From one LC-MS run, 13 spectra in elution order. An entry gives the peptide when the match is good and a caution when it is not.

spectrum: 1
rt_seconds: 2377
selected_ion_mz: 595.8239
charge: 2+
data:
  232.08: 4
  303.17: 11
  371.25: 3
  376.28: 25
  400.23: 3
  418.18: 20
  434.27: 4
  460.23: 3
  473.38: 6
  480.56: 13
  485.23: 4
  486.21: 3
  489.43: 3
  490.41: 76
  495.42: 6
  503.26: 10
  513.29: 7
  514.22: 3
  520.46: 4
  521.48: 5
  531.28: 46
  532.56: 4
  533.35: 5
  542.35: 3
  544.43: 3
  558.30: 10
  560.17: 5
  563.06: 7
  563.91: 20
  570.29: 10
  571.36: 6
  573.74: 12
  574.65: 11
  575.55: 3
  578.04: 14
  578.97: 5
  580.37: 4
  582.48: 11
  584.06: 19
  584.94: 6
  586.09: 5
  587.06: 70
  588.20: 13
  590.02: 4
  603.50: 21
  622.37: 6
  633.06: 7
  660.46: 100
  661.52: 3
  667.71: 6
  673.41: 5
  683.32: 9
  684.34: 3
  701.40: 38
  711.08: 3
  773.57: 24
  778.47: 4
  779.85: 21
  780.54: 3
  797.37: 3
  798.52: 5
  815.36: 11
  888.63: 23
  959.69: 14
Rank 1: C[+57.0215]AADLGLNK[+229.1629], probability 0.99
PTMs: carbamidomethylation on C1 and a TMT 6/10/11-plex tag on K9
Order not fixed by the main ion series: C1-A2
Annotated peaks: 376.28 is y1; 490.41 is y2; 603.50 is y3; 660.46 is y4; 773.57 is y5; 888.63 is y6; 959.69 is y7; 480.56 is y7 2+; 232.08 is b2; 303.17 is b3; 418.18 is b4; 531.28 is b5; 701.40 is b7; 815.36 is b8; 473.38 is y2-NH3; 400.23 is b4-H2O; 513.29 is b5-H2O; 570.29 is b6-H2O; 683.32 is b7-H2O; 797.37 is b8-H2O; 503.26 is a5; 673.41 is a7; 587.06 is precursor-H2O 2+; 661.52 is y4 isotope; 684.34 is b7-H2O isotope

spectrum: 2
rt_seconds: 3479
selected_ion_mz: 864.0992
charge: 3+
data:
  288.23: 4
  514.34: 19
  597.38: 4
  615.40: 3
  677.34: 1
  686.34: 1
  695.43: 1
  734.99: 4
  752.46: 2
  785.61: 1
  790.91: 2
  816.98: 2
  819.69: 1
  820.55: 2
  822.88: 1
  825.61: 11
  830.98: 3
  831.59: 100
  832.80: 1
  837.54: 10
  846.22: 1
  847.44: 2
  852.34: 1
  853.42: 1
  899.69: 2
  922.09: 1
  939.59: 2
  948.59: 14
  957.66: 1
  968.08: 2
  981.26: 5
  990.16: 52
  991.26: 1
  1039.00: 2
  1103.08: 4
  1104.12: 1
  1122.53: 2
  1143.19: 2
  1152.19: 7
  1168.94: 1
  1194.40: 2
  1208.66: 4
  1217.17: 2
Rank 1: [+229.1629]-GSVVNVNPTNTRPQSDT[+79.9663]PEIR, probability 0.85; anything else, probability 0.15
PTMs: a TMT 6/10/11-plex tag on the N-terminus and phosphorylation on T17
Order not fixed by the main ion series: G1-N7, P8-R12, P13-D16, P18-E19
Annotated peaks: 288.23 is y2; 514.34 is y4; 1122.53 is y9; 899.69 is b7; 734.99 is b12 2+; 948.59 is b16 2+; 1152.19 is b19 2+; 1208.66 is b20 2+; 837.54 is y14-H2O 2+; 939.59 is b16-H2O 2+; 990.16 is b17-H3PO4 2+; 1103.08 is b19-H3PO4 2+; 831.59 is precursor-H3PO4 3+

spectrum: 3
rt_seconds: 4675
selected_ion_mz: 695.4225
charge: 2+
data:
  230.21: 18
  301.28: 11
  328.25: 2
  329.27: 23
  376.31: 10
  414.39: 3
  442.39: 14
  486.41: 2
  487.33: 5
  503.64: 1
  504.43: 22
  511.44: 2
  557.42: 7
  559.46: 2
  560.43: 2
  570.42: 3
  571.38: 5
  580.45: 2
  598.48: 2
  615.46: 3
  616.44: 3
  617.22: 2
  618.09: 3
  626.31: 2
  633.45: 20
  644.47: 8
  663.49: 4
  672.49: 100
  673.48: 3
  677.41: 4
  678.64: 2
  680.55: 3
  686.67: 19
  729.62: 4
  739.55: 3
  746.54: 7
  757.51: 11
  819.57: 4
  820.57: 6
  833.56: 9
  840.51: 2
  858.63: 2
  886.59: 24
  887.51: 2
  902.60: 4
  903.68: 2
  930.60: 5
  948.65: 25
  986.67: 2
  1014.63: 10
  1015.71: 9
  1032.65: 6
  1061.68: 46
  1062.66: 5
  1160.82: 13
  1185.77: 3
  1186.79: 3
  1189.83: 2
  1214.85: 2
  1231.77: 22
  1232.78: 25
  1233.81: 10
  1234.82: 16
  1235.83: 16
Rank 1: [+229.1629]-VIS[+27.9949]SIEQK[+229.1629], probability 0.85; anything else, probability 0.15
PTMs: a TMT 6/10/11-plex tag on the N-terminus, formylation on S3 and a TMT 6/10/11-plex tag on K8
Order not fixed by the main ion series: none
Annotated peaks: 376.31 is y1; 504.43 is y2; 633.45 is y3; 746.54 is y4; 833.56 is y5; 948.65 is y6; 1061.68 is y7; 329.27 is b1; 442.39 is b2; 557.42 is b3; 644.47 is b4; 757.51 is b5; 886.59 is b6; 1014.63 is b7; 486.41 is y2-H2O; 487.33 is y2-NH3; 615.46 is y3-H2O; 930.60 is y6-H2O; 739.55 is b5-H2O; 301.28 is a1; 414.39 is a2; 986.67 is a7; 686.67 is precursor-H2O 2+; 887.51 is b6 isotope; 1062.66 is y7 isotope

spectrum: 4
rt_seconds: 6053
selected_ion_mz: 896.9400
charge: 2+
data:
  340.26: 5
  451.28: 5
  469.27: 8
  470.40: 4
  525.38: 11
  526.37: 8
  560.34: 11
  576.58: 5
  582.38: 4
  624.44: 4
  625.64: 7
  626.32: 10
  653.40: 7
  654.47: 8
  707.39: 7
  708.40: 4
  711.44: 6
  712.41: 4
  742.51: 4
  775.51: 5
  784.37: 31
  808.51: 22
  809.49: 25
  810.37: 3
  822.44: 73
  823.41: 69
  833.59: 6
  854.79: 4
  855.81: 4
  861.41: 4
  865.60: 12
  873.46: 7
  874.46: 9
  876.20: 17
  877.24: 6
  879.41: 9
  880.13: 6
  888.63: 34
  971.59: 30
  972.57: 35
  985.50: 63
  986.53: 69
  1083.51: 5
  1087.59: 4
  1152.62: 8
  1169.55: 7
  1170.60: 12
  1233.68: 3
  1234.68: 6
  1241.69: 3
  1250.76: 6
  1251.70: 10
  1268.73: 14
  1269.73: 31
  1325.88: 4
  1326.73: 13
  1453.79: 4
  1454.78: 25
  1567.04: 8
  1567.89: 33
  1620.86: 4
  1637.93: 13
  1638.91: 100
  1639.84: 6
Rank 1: [+229.1629]-SNEFDYPSVGQLAH, probability 0.99
PTMs: a TMT 6/10/11-plex tag on the N-terminus
Order not fixed by the main ion series: S1-E3, G10-Q11, L12-A13
Annotated peaks: 340.26 is y3; 525.38 is y5; 624.44 is y6; 711.44 is y7; 808.51 is y8; 971.59 is y9; 1233.68 is y11; 560.34 is b3; 707.39 is b4; 822.44 is b5; 985.50 is b6; 1169.55 is b8; 1268.73 is b9; 1453.79 is b11; 1637.93 is b13; 451.28 is y4-NH3; 1152.62 is b8-NH3; 1250.76 is b9-H2O; 1251.70 is b9-NH3; 1620.86 is b13-NH3; 708.40 is b4 isotope

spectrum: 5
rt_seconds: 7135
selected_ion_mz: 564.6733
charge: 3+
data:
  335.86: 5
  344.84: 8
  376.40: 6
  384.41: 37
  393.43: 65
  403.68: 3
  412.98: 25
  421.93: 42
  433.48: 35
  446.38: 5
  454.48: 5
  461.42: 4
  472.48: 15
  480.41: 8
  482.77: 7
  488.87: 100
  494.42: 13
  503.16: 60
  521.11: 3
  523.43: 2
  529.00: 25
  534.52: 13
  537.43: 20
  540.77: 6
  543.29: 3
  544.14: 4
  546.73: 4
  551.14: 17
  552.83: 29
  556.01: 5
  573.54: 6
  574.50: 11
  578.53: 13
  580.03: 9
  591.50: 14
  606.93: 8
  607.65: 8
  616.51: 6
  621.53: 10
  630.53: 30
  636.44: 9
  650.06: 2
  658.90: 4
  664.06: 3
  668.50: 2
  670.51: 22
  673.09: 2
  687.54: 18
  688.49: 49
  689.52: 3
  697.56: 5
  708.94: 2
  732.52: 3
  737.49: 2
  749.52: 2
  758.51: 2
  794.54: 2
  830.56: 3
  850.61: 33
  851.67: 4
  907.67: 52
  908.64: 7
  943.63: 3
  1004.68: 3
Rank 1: LPHLLLYGPPGTGK[+229.1629], probability 0.99
PTMs: a TMT 6/10/11-plex tag on K14
Order not fixed by the main ion series: L1-H3
Annotated peaks: 376.40 is y1; 433.48 is y2; 534.52 is y3; 591.50 is y4; 688.49 is y5; 393.43 is y6 2+; 421.93 is y7 2+; 616.51 is y10 2+; 673.09 is y11 2+; 461.42 is b4; 574.50 is b5; 687.54 is b6; 850.61 is b7; 907.67 is b8; 454.48 is b8 2+; 1004.68 is b9; 580.03 is b11 2+; 630.53 is b12 2+; 573.54 is y4-H2O; 670.51 is y5-H2O; 412.98 is y7-H2O 2+; 607.65 is y10-H2O 2+; 621.53 is b12-H2O 2+; 503.16 is b9 2+ or y8 2+; 551.14 is y9-H2O 2+ or b10 2+; 689.52 is y5 isotope; 851.67 is b7 isotope; 908.64 is b8 isotope

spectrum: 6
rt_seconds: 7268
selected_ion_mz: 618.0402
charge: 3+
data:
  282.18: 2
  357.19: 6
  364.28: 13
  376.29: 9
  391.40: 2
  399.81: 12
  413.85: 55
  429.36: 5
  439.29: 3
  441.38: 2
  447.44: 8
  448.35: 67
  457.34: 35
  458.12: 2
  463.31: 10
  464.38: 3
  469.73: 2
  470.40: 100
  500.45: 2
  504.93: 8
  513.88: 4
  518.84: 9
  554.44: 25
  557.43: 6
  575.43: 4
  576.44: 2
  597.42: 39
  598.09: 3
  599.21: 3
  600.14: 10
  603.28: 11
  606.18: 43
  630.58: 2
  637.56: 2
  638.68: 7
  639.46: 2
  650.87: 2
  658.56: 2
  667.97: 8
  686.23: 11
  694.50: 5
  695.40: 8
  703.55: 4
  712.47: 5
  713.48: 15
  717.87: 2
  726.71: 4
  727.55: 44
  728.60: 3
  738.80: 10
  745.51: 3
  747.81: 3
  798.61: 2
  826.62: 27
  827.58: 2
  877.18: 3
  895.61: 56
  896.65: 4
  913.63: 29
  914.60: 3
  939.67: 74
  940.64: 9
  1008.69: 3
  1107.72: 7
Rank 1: [+229.1629]-GALQNIIPAST[-18.0106]GAAK[+229.1629], probability 0.75; [+229.1629]-GALQNIIPAS[-18.0106]TGAAK[+229.1629], probability 0.15
These differ only in where the modification sits.
Annotated peaks, assuming the first: 376.29 is y1; 447.44 is y2; 575.43 is y4; 658.56 is y5; 745.51 is y6; 913.63 is y8; 457.34 is y8 2+; 513.88 is y9 2+; 713.48 is b5; 826.62 is b6; 413.85 is b6 2+; 939.67 is b7; 470.40 is b7 2+; 518.84 is b8 2+; 1107.72 is b9; 554.44 is b9 2+; 598.09 is b10 2+; 667.97 is b12 2+; 703.55 is b13 2+; 429.36 is y2-H2O; 500.45 is y3-H2O; 557.43 is y4-H2O; 727.55 is y6-H2O; 399.81 is y7-H2O 2+; 448.35 is y8-H2O 2+; 504.93 is y9-H2O 2+; 630.58 is b11-H2O 2+; 694.50 is b13-H2O 2+; 728.60 is y6-H2O isotope; 827.58 is b6 isotope; 914.60 is y8 isotope; 940.64 is b7 isotope

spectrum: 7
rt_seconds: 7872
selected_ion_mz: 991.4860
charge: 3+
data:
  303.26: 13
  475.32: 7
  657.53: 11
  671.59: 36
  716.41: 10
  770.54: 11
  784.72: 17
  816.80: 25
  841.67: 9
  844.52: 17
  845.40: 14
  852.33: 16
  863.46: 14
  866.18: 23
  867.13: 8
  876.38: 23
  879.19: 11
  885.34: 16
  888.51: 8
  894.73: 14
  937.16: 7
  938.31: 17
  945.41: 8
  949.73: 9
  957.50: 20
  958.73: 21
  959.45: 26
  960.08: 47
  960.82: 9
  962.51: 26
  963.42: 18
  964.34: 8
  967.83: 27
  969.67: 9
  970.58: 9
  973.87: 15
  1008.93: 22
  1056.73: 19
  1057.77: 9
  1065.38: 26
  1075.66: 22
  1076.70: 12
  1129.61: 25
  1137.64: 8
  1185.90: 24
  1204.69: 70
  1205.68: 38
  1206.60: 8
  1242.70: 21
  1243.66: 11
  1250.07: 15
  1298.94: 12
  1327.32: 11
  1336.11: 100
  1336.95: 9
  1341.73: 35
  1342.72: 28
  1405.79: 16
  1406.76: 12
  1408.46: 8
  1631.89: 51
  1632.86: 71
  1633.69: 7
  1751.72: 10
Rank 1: [+229.1629]-FAC[+57.0215]N[-17.0265]GTVIEHPEYGEVIQLQGDQR, probability 0.70; anything else, probability 0.30
Annotated peaks: 303.26 is y2; 475.32 is y4; 716.41 is y6; 844.52 is y7; 957.50 is y8; 1056.73 is y9; 1242.70 is y11; 1405.79 is y12; 1631.89 is y14; 816.80 is y14 2+; 949.73 is y16 2+; 1298.94 is y23 2+; 863.46 is b6; 962.51 is b7; 1075.66 is b8; 1204.69 is b9; 1341.73 is b10; 671.59 is b10 2+; 784.72 is b12 2+; 866.18 is b13 2+; 894.73 is b14 2+; 1008.93 is b16 2+; 1065.38 is b17 2+; 1185.90 is b19 2+; 1250.07 is b20 2+; 1336.11 is b22 2+; 945.41 is b7-NH3; 885.34 is y15 2+ or b14-H2O 2+; 963.42 is b7 isotope; 1057.77 is y9 isotope; 1076.70 is b8 isotope; 1205.68 is b9 isotope; 1243.66 is y11 isotope; 1342.72 is b10 isotope; 1406.76 is y12 isotope

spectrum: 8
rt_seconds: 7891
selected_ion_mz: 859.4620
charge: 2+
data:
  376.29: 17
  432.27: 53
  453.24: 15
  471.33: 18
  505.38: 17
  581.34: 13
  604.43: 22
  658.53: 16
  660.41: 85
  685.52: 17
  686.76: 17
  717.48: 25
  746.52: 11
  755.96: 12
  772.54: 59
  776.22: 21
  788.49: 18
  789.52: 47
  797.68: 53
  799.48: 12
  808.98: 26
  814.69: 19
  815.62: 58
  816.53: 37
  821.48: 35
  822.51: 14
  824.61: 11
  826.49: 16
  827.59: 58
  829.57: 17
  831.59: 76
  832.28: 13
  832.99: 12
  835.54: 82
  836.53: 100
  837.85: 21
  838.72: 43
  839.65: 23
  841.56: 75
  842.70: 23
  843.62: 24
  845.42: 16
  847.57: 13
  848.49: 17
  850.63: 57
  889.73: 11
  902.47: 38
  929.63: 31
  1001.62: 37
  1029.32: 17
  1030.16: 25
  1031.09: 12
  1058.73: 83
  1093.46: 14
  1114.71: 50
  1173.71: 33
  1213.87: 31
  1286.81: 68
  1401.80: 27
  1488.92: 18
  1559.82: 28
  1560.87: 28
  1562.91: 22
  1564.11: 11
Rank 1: [+229.1629]-SDIDEIVLVGGS[+27.9949]TR, probability 0.55; [+229.1629]-SDIDEIVLVGGST[+27.9949]R, probability 0.30; anything else, probability 0.15
These differ only in where the modification sits.
Annotated peaks, assuming the first: 505.38 is y5; 604.43 is y6; 717.48 is y7; 816.53 is y8; 929.63 is y9; 1058.73 is y10; 1173.71 is y11; 1286.81 is y12; 1401.80 is y13; 432.27 is b2; 660.41 is b4; 789.52 is b5; 902.47 is b6; 1001.62 is b7; 1114.71 is b8; 1213.87 is b9; 799.48 is y8-NH3; 850.63 is precursor-H2O 2+

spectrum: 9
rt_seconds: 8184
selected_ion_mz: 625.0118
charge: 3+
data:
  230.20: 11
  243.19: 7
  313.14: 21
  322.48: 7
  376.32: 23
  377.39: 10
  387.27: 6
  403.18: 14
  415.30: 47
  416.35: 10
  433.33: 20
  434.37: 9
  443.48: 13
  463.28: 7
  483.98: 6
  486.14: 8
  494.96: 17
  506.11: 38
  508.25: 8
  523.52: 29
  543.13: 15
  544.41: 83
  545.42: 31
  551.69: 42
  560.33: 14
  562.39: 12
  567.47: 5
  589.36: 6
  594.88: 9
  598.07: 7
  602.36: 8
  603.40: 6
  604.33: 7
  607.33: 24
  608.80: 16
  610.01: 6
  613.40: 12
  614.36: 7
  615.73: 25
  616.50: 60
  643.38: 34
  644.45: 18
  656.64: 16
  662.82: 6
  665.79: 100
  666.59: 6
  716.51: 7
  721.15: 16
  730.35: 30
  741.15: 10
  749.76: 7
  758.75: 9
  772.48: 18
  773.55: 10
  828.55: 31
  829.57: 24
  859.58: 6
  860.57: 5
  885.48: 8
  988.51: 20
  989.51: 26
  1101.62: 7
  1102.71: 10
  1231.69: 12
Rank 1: [+229.1629]-EIADGLC[+57.0215]LEVE[-18.0106]GK[+229.1629], probability 0.75; anything else, probability 0.25
Annotated peaks: 376.32 is y1; 433.33 is y2; 544.41 is y3; 643.38 is y4; 322.48 is y4 2+; 772.48 is y5; 885.48 is y6; 443.48 is y6 2+; 523.52 is y7 2+; 608.80 is y9 2+; 828.55 is b6; 988.51 is b7; 494.96 is b7 2+; 1101.62 is b8; 551.69 is b8 2+; 615.73 is b9 2+; 721.15 is b11 2+; 665.79 is y10 2+ or b10 2+; 545.42 is y3 isotope; 644.45 is y4 isotope; 773.55 is y5 isotope

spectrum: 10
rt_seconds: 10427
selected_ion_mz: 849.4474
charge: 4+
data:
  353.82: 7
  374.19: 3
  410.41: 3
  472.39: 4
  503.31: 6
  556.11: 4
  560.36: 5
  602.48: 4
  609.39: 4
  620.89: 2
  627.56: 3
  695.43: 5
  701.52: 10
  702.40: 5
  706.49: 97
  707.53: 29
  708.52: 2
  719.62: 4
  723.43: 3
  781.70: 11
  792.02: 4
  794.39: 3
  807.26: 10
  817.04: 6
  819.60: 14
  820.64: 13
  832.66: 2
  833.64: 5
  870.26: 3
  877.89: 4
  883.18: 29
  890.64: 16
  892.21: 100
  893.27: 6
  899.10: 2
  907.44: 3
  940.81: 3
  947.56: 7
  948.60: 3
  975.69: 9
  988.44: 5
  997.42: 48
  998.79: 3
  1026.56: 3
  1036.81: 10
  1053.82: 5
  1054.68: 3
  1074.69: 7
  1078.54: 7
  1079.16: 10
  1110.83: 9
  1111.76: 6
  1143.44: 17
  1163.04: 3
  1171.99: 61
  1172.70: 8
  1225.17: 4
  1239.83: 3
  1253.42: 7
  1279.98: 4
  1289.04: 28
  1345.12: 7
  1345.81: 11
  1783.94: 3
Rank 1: [+229.1629]-TTGIVMDSGDGVT[-18.0106]HTVPIYEGYALPHAILR, probability 0.40; [+229.1629]-TTGIVMDSGD[-18.0106]GVTHTVPIYEGYALPHAILR, probability 0.25; [+229.1629]-TTGIVMDS[-18.0106]GDGVTHTVPIYEGYALPHAILR, probability 0.15; anything else, probability 0.20
These differ only in where the modification sits.
Annotated peaks, assuming the first: 472.39 is y4; 609.39 is y5; 706.49 is y6; 353.82 is y6 2+; 819.60 is y7; 410.41 is y7 2+; 890.64 is y8; 1053.82 is y9; 1110.83 is y10; 1239.83 is y11; 807.26 is y14 2+; 975.69 is y17 2+; 602.48 is b4; 701.52 is b5; 832.66 is b6; 947.56 is b7; 792.02 is b14 2+; 892.21 is b16 2+; 940.81 is b17 2+; 997.42 is b18 2+; 1078.54 is b19 2+; 1143.44 is b20 2+; 1171.99 is b21 2+; 1253.42 is b22 2+; 1289.04 is b23 2+; 833.64 is b15-H2O 2+; 883.18 is b16-H2O 2+; 1036.81 is b28 3+ or y9-NH3; 702.40 is b5 isotope; 707.53 is y6 isotope; 948.60 is b7 isotope; 1054.68 is y9 isotope; 1111.76 is y10 isotope

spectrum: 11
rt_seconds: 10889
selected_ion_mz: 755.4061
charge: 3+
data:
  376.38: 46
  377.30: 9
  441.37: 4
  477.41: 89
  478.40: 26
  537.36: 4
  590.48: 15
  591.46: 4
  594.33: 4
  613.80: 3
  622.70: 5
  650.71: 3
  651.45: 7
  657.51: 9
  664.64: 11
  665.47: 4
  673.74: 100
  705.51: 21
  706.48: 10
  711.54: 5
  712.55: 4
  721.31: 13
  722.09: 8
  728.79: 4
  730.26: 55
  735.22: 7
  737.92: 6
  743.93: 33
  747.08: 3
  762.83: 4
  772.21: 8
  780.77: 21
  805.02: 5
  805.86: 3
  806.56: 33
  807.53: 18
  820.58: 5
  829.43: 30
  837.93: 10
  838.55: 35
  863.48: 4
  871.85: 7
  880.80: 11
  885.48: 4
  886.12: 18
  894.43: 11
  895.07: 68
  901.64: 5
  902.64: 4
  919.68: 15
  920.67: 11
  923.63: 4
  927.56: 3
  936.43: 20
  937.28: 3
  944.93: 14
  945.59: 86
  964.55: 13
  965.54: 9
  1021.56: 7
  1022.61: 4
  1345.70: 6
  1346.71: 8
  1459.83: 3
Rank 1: [+229.1629]-C[+57.0215]FGPDGTGPNILTDITK[+229.1629], probability 0.99
PTMs: a TMT 6/10/11-plex tag on the N-terminus, carbamidomethylation on C1 and a TMT 6/10/11-plex tag on K17
Order not fixed by the main ion series: C1-F2, P4-G6, P9-I11
Annotated peaks: 376.38 is y1; 477.41 is y2; 590.48 is y3; 705.51 is y4; 806.56 is y5; 919.68 is y6; 622.70 is y9 2+; 537.36 is b2; 594.33 is b3; 863.48 is b6; 964.55 is b7; 1021.56 is b8; 1345.70 is b11; 673.74 is b11 2+; 780.77 is b13 2+; 837.93 is b14 2+; 894.43 is b15 2+; 944.93 is b16 2+; 901.64 is y6-H2O; 664.64 is b11-H2O 2+; 885.48 is b15-H2O 2+; 730.26 is y12 2+ or b12 2+; 377.30 is y1 isotope; 478.40 is y2 isotope; 591.46 is y3 isotope; 706.48 is y4 isotope; 807.53 is y5 isotope; 920.67 is y6 isotope; 965.54 is b7 isotope; 1022.61 is b8 isotope

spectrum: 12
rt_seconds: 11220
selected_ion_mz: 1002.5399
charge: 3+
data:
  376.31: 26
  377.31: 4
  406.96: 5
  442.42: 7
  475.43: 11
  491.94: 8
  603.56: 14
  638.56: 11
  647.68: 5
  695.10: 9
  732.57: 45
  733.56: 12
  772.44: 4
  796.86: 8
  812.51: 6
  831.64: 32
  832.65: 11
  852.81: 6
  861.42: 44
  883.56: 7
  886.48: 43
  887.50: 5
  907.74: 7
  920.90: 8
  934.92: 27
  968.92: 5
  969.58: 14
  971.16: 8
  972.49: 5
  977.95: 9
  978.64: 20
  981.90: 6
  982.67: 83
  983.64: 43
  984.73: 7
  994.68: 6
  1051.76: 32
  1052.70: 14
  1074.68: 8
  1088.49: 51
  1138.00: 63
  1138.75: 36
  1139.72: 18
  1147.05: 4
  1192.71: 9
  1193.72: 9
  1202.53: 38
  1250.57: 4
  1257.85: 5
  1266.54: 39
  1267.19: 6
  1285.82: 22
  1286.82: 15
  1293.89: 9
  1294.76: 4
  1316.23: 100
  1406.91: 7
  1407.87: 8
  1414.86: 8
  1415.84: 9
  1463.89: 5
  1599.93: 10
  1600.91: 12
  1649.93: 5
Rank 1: [+229.1629]-THTQDAVPLTLGQEFSGYVQ[+0.9840]QVK[+229.1629], probability 0.95
PTMs: a TMT 6/10/11-plex tag on the N-terminus, deamidation on Q20 and a TMT 6/10/11-plex tag on K23
Order not fixed by the main ion series: T1-D5, P8-L9
Annotated peaks: 376.31 is y1; 475.43 is y2; 603.56 is y3; 732.57 is y4; 831.64 is y5; 994.68 is y6; 1051.76 is y7; 1138.75 is y8; 1285.82 is y9; 1414.86 is y10; 1599.93 is y12; 907.74 is y14 2+; 812.51 is b5; 406.96 is b5 2+; 883.56 is b6; 442.42 is b6 2+; 982.67 is b7; 491.94 is b7 2+; 1192.71 is b9; 1293.89 is b10; 647.68 is b10 2+; 1406.91 is b11; 1463.89 is b12; 796.86 is b13 2+; 861.42 is b14 2+; 934.92 is b15 2+; 977.95 is b16 2+; 1088.49 is b18 2+; 1138.00 is b19 2+; 1202.53 is b20 2+; 1266.54 is b21 2+; 638.56 is b10-H2O 2+; 695.10 is b11-H2O 2+; 377.31 is y1 isotope; 733.56 is y4 isotope; 832.65 is y5 isotope; 983.64 is b7 isotope; 1052.70 is y7 isotope; 1139.72 is y8 isotope; 1193.72 is b9 isotope; 1286.82 is y9 isotope; 1294.76 is b10 isotope; 1407.87 is b11 isotope

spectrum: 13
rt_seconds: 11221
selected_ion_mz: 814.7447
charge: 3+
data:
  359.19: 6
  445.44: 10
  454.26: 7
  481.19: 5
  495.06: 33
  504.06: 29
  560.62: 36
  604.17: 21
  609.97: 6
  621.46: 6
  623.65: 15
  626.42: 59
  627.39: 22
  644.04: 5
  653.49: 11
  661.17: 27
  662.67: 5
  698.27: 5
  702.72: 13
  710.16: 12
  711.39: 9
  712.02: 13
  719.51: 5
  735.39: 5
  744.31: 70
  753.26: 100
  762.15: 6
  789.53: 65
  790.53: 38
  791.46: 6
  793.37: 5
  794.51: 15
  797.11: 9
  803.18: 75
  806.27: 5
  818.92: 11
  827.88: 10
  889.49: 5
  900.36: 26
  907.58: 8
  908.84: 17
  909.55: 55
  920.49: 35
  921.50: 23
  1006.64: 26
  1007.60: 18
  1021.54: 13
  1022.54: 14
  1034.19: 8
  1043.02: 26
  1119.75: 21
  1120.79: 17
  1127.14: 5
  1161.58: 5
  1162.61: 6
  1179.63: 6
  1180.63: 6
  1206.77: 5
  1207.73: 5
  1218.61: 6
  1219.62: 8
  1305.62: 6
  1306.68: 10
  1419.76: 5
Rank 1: [+229.1629]-DLYANTVLSGGTT[-18.0106]M[+15.9949]YPGIADR, probability 0.15; [+229.1629]-DLYANTVLSGGTTM[+15.9949]YPGIAD[-18.0106]R, probability 0.10; [+229.1629]-DLYANTVLSGGT[-18.0106]TM[+15.9949]YPGIADR, probability 0.05; anything else, probability 0.70
These differ only in where the modification sits.
Annotated peaks, assuming the first: 1021.54 is y9; 1179.63 is y11; 818.92 is y16 2+; 621.46 is b3; 806.27 is b5; 907.58 is b6; 1006.64 is b7; 504.06 is b7 2+; 1119.75 is b8; 1206.77 is b9; 661.17 is b11 2+; 753.26 is b13 2+; 1161.58 is y11-H2O; 1162.61 is y11-NH3; 1218.61 is y12-H2O; 1219.62 is y12-NH3; 609.97 is y12-H2O 2+; 1305.62 is y13-H2O; 653.49 is y13-H2O 2+; 1419.76 is y14-NH3; 889.49 is b6-H2O; 1007.60 is b7 isotope; 1120.79 is b8 isotope

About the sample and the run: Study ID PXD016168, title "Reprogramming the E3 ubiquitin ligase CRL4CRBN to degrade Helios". Origin (species): Homo sapiens. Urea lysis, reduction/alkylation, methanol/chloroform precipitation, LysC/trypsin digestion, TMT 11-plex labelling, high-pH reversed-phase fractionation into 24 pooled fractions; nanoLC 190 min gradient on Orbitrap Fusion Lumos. Recorded for this sample: run type: fraction series; strain: Jurkat; material: cells; health: T-cell acute lymphoblastic leukemia cell line; time: 4 hours; tmt channels: vehicle (DMSO) x3, ALV1 1 µM, ALV2 1 µM; fraction: 17. enzyme=trypsin. Which instrument and fragmentation? Orbitrap Fusion Lumos and CID. MS2 resolution: low (0.5 m/z tolerance).